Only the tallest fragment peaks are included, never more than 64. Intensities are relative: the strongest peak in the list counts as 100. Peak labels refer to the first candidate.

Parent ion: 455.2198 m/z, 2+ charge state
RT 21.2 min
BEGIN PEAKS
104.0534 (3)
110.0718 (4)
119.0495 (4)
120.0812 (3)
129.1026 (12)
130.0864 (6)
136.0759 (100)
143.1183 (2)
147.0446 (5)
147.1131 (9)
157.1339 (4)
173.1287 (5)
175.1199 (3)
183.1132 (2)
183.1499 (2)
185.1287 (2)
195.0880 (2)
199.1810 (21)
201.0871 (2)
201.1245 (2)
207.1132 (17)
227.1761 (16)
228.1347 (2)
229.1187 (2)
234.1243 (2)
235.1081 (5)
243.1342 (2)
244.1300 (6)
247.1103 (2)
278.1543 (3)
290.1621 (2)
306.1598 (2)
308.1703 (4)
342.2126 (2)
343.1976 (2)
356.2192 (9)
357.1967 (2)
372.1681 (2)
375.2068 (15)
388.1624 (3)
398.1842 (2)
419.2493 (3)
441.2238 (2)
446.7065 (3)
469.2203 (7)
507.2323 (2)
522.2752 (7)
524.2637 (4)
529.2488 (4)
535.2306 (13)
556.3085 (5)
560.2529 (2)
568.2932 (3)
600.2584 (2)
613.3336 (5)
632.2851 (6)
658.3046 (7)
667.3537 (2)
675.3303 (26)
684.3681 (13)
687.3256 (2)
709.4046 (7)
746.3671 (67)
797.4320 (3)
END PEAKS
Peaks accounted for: 147.1131 y(1) +K, 278.1543 y(2) +M, 375.2068 y(3) +P, 522.2752 y(4) +F, 675.3303 y(5) +H[+15.9949], 746.3671 y(6) +A, 235.1081 b(2) +YA, 388.1624 b(3) +H[+15.9949], 535.2306 b(4) +F, 632.2851 b(5) +P, 129.1026 y(1)-H2O, 130.0864 y(1)-NH3, 357.1967 y(3)-H2O, 658.3046 y(5)-NH3, 207.1132 a(2), 507.2323 a(4), 446.7065 p-NH3^2, 372.1681 internal AH[+15.9949]F, 398.1842 internal H[+15.9949]FP, 469.2203 internal AH[+15.9949]FP, 104.0534 immonium M, 110.0718 immonium H, 120.0812 immonium F, 136.0759 immonium Y
Peptide: YAH[+15.9949]FPMK
Chance of being right: 90%
Runners-up: none found
PTMs: oxidation on H3
Molecular formula: C43H60N10O10S
Monoisotopic mass: 908.4215 Da
Share of listed intensity explained: 66%
Neutral mass: 908.425 Da

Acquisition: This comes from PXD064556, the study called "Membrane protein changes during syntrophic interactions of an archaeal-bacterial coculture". Species listed for the study: Nitratidesulfovibrio vulgaris str. Hildenborough and Methanococcus maripaludis S2. Protease for the digest: trypsin. Instrument = Orbitrap Exploris 480; fragmentation = HCD.